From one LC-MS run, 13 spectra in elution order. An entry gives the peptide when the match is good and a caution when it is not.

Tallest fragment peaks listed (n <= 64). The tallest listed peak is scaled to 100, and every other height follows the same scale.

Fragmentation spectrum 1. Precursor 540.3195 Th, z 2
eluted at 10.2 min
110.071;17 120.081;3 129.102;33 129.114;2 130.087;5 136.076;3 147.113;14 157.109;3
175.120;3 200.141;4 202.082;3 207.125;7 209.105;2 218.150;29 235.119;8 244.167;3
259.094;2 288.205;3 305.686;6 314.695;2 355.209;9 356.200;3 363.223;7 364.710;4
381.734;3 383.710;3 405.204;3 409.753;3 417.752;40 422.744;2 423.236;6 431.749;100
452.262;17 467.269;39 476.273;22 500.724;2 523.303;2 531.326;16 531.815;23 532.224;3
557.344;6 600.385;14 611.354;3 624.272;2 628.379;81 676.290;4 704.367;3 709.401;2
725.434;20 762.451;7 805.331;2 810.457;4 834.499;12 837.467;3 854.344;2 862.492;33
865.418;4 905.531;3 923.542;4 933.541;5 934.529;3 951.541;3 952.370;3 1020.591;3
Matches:
#1 RISLSAPHAK [99%]
What each peak is:
- 147.113: y1
- 218.150: y2
- 355.209: y3
- 452.262: y4
- 523.303: y5
- 810.457: y8
- 923.542: y9
- 557.344: b5
- 628.379: b6
- 314.695: b6²⁺
- 725.434: b7
- 363.223: b7²⁺
- 862.492: b8
- 431.749: b8²⁺
- 933.541: b9
- 467.269: b9²⁺
- 129.102: y1-H2O
- 130.087: y1-NH3
- 200.141: y2-H2O
- 905.531: y9-H2O
- 611.354: b6-NH3
- 305.686: b6-H2O²⁺
- 422.744: b8-H2O²⁺
- 423.236: b8-NH3²⁺
- 129.114: a1
- 600.385: a6
- 834.499: a8
- 531.326: parent-H2O²⁺
- 531.815: parent-NH3²⁺
- 207.125: internal-PH-CO
- 209.105: internal-HA
- 235.119: internal-PH
- 110.071: imm. H

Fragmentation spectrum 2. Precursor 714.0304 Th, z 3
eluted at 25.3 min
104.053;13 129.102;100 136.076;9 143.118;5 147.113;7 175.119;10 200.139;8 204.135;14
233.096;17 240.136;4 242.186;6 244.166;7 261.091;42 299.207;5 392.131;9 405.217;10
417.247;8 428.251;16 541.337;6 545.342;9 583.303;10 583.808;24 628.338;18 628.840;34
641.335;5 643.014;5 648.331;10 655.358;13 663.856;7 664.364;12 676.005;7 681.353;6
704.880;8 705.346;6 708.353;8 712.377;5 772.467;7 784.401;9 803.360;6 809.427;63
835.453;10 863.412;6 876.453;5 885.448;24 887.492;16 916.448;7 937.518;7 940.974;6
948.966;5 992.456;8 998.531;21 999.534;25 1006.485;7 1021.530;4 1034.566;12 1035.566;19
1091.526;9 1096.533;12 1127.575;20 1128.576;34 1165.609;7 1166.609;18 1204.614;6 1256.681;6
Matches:
#1 KMEEEGVIKGYSVMVDTPK [90%]
What each peak is:
- 147.113: y1
- 244.166: y2
- 876.453: y8
- 1096.533: y10
- 940.974: y17²⁺
- 1006.485: y18²⁺
- 803.360: b7
- 916.448: b8
- 948.966: b17²⁺
- 129.102: y1-H2O
- 708.353: parent-NH3³⁺
- 104.053: imm. M
- 136.076: imm. Y
Further peaks fit a co-eluting peptide: MEMFDNIKNVGK (2+), giving y2 204.135, b2 261.091, b3 392.131, y4 417.247, y5 545.342, y7 772.467, y8 887.492, y9 1034.566, y10 1165.609

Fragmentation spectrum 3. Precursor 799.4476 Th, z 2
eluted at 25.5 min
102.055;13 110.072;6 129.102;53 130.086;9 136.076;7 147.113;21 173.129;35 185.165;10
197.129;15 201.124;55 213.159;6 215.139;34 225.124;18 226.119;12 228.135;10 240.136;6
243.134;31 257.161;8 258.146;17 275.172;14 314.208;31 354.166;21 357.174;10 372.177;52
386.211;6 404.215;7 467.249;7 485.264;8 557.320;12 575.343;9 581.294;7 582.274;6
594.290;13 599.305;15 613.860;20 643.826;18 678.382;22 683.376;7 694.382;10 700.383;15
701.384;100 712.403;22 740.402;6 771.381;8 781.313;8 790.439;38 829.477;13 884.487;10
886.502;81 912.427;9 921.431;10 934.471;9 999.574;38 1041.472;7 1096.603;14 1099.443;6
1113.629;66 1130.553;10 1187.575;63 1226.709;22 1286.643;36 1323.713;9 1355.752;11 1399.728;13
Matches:
#1 ELEINLGKPSLEQK [99%]
What each peak is:
- 147.113: y1
- 275.172: y2
- 404.215: y3
- 701.384: y6
- 829.477: y7
- 886.502: y8
- 1113.629: y10
- 557.320: y10²⁺
- 1226.709: y11
- 613.860: y11²⁺
- 1355.752: y12
- 678.382: y12²⁺
- 243.134: b2
- 372.177: b3
- 485.264: b4
- 599.305: b5
- 1323.713: b12
- 129.102: y1-H2O
- 130.086: y1-NH3
- 257.161: y2-H2O
- 258.146: y2-NH3
- 683.376: y6-H2O
- 1096.603: y10-NH3
- 225.124: b2-H2O
- 354.166: b3-H2O
- 467.249: b4-H2O
- 581.294: b5-H2O
- 582.274: b5-NH3
- 694.382: b6-H2O
- 102.055: a1
- 215.139: a2
- 790.439: parent-H2O²⁺
- 228.135: internal-IN
Further peaks fit a co-eluting peptide: TVIVGMDTAHSVLEK (2+), giving b2 201.124, b3 314.208, y5 575.343, y6 712.403, y8 884.487, y10 1130.553, y11 1187.575, y12 1286.643, y13 1399.728

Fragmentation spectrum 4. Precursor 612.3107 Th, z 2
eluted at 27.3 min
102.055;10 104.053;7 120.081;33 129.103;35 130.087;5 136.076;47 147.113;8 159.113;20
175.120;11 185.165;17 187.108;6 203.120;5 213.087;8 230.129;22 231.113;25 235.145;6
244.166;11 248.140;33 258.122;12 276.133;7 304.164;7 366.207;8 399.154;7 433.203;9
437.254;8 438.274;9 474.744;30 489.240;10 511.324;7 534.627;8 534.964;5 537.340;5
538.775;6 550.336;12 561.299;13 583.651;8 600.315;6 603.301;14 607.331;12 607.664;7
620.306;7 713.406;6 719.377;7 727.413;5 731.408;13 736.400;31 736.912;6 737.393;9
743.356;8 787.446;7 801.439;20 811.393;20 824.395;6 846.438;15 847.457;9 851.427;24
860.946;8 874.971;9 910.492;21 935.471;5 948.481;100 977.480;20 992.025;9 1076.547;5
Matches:
#1 QFPDGEIYVR [99%]
What each peak is:
- 175.120: y1
- 437.254: y3
- 550.336: y4
- 736.400: y6
- 851.427: y7
- 948.481: y8
- 474.744: y8²⁺
- 276.133: b2
- 719.377: y6-NH3
- 258.122: b2-H2O
- 248.140: a2
- 603.301: parent-H2O²⁺
- 213.087: internal-PD
- 399.154: internal-PDGE
- 102.055: imm. E
- 120.081: imm. F
- 136.076: imm. Y

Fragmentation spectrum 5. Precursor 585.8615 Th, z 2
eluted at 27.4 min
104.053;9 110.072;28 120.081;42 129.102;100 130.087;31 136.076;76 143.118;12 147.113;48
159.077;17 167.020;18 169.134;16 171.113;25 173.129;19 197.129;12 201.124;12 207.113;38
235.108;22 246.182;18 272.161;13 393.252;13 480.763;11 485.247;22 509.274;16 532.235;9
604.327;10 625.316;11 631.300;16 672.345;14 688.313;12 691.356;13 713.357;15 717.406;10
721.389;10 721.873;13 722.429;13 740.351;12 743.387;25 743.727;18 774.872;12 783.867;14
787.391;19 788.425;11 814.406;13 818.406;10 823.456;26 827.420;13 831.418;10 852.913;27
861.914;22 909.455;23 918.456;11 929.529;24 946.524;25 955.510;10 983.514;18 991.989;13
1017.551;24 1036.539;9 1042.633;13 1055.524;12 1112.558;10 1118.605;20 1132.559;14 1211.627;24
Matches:
#1 KLVDELVNLK [80%]
#2 something else [20%]
What each peak is:
- 147.113: y1
- 929.529: y8
- 1042.633: y9
- 129.102: y1-H2O
- 130.087: y1-NH3
Further peaks fit a co-eluting peptide: YASALMTAGTALAKEEK (3+), giving b2 235.108, y5 604.327, y9 946.524, y10 1017.551, y11 1118.605

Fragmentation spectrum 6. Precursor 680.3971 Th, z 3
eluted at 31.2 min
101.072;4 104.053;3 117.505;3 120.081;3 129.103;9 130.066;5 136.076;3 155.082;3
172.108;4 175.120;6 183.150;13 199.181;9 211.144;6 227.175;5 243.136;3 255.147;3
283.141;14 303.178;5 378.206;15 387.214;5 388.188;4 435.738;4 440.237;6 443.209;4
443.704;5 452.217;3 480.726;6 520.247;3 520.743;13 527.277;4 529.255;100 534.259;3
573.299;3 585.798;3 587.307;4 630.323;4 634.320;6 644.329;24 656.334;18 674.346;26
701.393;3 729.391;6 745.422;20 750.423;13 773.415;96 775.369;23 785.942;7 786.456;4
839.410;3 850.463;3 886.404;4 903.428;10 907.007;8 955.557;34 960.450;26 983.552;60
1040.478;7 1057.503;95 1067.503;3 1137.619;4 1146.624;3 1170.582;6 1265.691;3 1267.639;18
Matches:
#1 IILEAPQKNQQVEFILR [90%]
What each peak is:
- 175.120: y1
- 1146.624: y9
- 750.423: y12²⁺
- 785.942: y13²⁺
- 850.463: y14²⁺
- 907.007: y15²⁺
- 227.175: b2
- 199.181: a2
- 101.072: imm. Q
- 120.081: imm. F
Further peaks fit a co-eluting peptide: RVMWTVPLPGQMGFHQR (3+), giving y2 303.178, y3 440.237, b4 573.299, y4 587.307, y5 644.329, b5 674.346, b6 773.415, y6 775.369, y7 903.428, y8 960.450, b8 983.552, y9 1057.503, y10 1170.582, b11 1265.691, y11 1267.639

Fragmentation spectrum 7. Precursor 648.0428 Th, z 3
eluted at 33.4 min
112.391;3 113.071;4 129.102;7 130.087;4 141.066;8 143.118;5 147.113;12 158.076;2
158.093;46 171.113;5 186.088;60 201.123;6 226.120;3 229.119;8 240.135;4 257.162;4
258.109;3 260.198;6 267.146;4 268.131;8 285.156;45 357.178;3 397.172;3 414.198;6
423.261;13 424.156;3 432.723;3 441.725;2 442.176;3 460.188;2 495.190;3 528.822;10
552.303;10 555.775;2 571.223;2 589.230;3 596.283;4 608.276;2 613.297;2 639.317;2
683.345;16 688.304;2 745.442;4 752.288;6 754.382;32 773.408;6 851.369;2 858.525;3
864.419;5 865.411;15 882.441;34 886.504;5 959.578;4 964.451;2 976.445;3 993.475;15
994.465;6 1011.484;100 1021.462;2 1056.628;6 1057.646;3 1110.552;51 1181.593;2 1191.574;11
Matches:
#1 ISKIESDLPTIDELLKK [90%]
What each peak is:
- 147.113: y1
- 745.442: y6
- 858.525: y7
- 959.578: y8
- 1056.628: y9
- 528.822: y9²⁺
- 201.123: b2
- 773.408: b7
- 886.504: b8
- 129.102: y1-H2O
- 130.087: y1-NH3
Further peaks fit a co-eluting peptide: NAVEQAMEYIK (2+), giving b2 186.088, y2 260.198, b3 285.156, b4 414.198, y3 423.261, y4 552.303, b6 613.297, y5 683.345, y6 754.382, y7 882.441, y8 1011.484, y9 1110.552, y10 1181.593

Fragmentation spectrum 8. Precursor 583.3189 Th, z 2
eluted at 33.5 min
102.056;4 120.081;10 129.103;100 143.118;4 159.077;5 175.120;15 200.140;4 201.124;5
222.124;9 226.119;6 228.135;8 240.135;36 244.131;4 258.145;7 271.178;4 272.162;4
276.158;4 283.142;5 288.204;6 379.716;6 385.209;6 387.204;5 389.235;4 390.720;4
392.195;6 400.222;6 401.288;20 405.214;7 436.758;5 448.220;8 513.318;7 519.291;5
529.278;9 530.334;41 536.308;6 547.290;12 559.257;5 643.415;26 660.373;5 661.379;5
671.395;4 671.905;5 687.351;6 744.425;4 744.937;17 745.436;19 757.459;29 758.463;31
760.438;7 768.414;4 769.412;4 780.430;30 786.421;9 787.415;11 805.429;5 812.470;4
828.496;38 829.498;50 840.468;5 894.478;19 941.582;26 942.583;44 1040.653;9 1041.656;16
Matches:
#1 TGINPFFIEK [90%]
What each peak is:
- 276.158: y2
- 389.235: y3
- 536.308: y4
- 780.430: y6
- 390.720: y6²⁺
- 894.478: y7
- 159.077: b2
- 272.162: b3
- 129.103: y1-H2O
- 258.145: y2-H2O
- 519.291: y4-NH3
- 102.056: imm. E
- 120.081: imm. F
Further peaks fit a co-eluting peptide: EKFGDKVIANLELLR (3+), giving y1 175.120, y2 288.204, y3 401.288, b3 405.214, y4 530.334, y5 643.415, y6 757.459, y7 828.496, y8 941.582, y9 1040.653

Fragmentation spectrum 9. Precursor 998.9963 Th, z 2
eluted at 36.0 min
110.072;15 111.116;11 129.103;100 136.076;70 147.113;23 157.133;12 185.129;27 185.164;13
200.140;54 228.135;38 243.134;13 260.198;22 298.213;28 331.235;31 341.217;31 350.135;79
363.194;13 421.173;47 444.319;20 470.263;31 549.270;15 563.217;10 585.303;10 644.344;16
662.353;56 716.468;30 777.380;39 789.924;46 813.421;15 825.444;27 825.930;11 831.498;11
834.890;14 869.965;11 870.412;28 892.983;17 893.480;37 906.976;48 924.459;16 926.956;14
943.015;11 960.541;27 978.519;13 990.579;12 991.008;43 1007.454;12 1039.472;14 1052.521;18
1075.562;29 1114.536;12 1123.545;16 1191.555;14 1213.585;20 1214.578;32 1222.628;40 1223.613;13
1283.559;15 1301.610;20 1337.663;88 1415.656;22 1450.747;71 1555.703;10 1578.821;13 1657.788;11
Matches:
#1 NLIEINSPSDLTDYQFK [90%]
What each peak is:
- 147.113: y1
- 585.303: y4
- 1213.585: y10
- 228.135: b2
- 341.217: b3
- 470.263: b4
- 129.103: y1-H2O
- 200.140: a2
- 136.076: imm. Y

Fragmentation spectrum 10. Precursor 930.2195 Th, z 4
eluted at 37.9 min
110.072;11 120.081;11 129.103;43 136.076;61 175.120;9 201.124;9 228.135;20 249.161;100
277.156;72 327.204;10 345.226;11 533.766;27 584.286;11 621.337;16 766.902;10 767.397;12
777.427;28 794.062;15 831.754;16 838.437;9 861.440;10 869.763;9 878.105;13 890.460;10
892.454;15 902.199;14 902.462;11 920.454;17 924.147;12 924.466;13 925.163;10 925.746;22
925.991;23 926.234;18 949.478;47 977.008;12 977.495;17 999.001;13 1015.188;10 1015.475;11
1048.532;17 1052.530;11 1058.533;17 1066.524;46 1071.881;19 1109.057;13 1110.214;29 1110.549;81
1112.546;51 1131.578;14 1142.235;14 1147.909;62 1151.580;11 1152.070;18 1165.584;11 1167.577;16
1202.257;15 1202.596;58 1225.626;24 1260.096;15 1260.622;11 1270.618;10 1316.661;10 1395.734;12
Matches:
#1 IYLDGNFVEKEDAKVSVYDHGLLYGDGVFEGIR [99%]
What each peak is:
- 175.120: y1
- 345.226: y3
- 621.337: y5
- 777.427: y7
- 892.454: y8
- 949.478: y9
- 1112.546: y10
- 1225.626: y11
- 1395.734: y13
- 766.902: y14²⁺
- 999.001: y18²⁺
- 1048.532: y19²⁺
- 1071.881: y29³⁺
- 1110.214: y30³⁺
- 1147.909: y31³⁺
- 1202.257: y32³⁺
- 277.156: b2
- 861.440: b15²⁺
- 794.062: b21³⁺
- 831.754: b22³⁺
- 249.161: a2
- 110.072: imm. H
- 120.081: imm. F
- 136.076: imm. Y
- 767.397: y14²⁺ isotope
- 1110.549: y30³⁺ isotope
- 1202.596: y32³⁺ isotope

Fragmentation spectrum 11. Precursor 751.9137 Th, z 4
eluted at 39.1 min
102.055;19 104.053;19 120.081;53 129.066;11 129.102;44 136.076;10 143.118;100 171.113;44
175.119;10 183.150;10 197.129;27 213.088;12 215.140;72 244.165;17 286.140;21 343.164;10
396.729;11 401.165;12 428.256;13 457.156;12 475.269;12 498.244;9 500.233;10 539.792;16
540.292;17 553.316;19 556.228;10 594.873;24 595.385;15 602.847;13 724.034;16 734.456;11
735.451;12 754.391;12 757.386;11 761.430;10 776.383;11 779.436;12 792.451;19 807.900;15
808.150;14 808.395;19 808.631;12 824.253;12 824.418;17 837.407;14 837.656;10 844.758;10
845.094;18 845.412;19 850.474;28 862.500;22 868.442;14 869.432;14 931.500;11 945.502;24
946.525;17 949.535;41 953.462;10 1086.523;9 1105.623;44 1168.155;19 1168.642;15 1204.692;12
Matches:
#1 AVDGIDVSINEKEIFGLVGVSGAGKTTLSK [90%]
What each peak is:
- 862.500: y9
- 949.535: y10
- 475.269: y10²⁺
- 1105.623: y12
- 553.316: y12²⁺
- 1204.692: y13
- 602.847: y13²⁺
- 761.430: y16²⁺
- 1168.155: y23²⁺
- 850.474: y25³⁺
- 945.502: y28³⁺
- 171.113: b2
- 286.140: b3
- 343.164: b4
- 757.386: b8
- 129.102: y1-H2O
- 143.118: a2
- 401.165: internal-DGID
- 102.055: imm. E
- 120.081: imm. F

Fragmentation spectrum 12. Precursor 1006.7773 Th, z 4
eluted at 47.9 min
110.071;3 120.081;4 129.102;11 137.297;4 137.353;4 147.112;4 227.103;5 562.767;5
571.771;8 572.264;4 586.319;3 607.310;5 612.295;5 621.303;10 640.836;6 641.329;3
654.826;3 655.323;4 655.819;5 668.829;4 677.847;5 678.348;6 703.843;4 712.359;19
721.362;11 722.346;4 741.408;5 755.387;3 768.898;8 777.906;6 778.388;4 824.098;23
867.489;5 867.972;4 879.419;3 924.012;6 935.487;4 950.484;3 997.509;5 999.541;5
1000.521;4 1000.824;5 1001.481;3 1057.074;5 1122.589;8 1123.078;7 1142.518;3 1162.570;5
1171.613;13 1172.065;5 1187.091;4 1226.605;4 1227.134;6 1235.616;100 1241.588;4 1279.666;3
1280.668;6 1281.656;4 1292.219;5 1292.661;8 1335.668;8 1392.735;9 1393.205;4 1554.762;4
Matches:
#1 EYKHPAGLMDVLSIPEMDETYLVLFDESGRISLKK [90%]
What each peak is:
- 147.112: y1
- 999.541: y17²⁺
- 1057.074: y18²⁺
- 1122.589: y19²⁺
- 1187.091: y20²⁺
- 1235.616: y21²⁺
- 824.098: y21³⁺
- 1335.668: y23²⁺
- 655.323: b5
- 1142.518: b10
- 571.771: b10²⁺
- 1241.588: b11
- 621.303: b11²⁺
- 677.847: b12²⁺
- 721.362: b13²⁺
- 777.906: b14²⁺
- 129.102: y1-H2O
- 1226.605: y21-H2O²⁺
- 1227.134: y21-NH3²⁺
- 879.419: b8-NH3
- 562.767: b10-H2O²⁺
- 612.295: b11-H2O²⁺
- 668.829: b12-H2O²⁺
- 712.359: b13-H2O²⁺
- 768.898: b14-H2O²⁺
- 227.103: internal-PE
- 110.071: imm. H
- 120.081: imm. F
- 678.348: b12²⁺ isotope

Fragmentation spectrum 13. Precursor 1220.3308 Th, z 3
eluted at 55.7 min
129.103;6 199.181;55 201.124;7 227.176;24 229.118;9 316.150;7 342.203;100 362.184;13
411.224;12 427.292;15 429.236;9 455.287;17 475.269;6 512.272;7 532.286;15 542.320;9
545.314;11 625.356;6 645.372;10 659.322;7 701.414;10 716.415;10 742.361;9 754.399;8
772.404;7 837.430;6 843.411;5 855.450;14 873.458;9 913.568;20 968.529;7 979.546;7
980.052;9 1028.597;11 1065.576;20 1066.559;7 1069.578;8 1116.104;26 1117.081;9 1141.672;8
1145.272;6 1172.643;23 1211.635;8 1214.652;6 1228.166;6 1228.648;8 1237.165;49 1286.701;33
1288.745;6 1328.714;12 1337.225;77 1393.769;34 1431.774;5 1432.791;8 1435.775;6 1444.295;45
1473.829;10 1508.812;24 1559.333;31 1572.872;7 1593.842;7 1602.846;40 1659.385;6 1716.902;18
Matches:
#1 IIDLSTETLTVEITGDEQKVNAFLDLVRPMGIK [99%]
What each peak is:
- 545.314: y5
- 701.414: y6
- 913.568: y8
- 1028.597: y9
- 1141.672: y10
- 1288.745: y11
- 1473.829: y13
- 979.546: y17²⁺
- 1065.576: y19²⁺
- 1116.104: y20²⁺
- 1172.643: y21²⁺
- 1237.165: y22²⁺
- 1286.701: y23²⁺
- 1337.225: y24²⁺
- 1393.769: y25²⁺
- 1444.295: y26²⁺
- 1508.812: y27²⁺
- 1559.333: y28²⁺
- 1602.846: y29²⁺
- 1659.385: y30²⁺
- 1716.902: y31²⁺
- 227.176: b2
- 342.203: b3
- 455.287: b4
- 542.320: b5
- 772.404: b7
- 873.458: b8
- 129.103: y1-H2O
- 1228.166: y22-H2O²⁺
- 1228.648: y22-NH3²⁺
- 1328.714: y24-NH3²⁺
- 1435.775: y26-NH3²⁺
- 1593.842: y29-H2O²⁺
- 625.356: b6-H2O
- 754.399: b7-H2O
- 855.450: b8-H2O
- 968.529: b9-H2O
- 1069.578: b10-H2O
- 199.181: a2
- 427.292: a4
- 1214.652: parent-NH3³⁺
- 201.124: internal-LS
- 229.118: internal-ID
- 316.150: internal-DLS
- 429.236: internal-IDLS
- 980.052: y17²⁺ isotope

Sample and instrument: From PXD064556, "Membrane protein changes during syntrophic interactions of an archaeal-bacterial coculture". Species listed for the study: Nitratidesulfovibrio vulgaris str. Hildenborough and Methanococcus maripaludis S2. Stationary-phase cells pelleted, washed, sonicated in Tris; 100 µg protein reduced, alkylated and trypsin-digested by protein aggregation capture; peptides analysed by EASY nanoLC1000 with Orbitrap Exploris 480 MS/MS, label-free. Sample conditions: treatment: monoculture; material: whole cells; medium: CCMA medium, anaerobic, 37 °C; time: stationary phase. enzyme=trypsin. Instrument: Orbitrap Exploris 480 (fragmentation by HCD).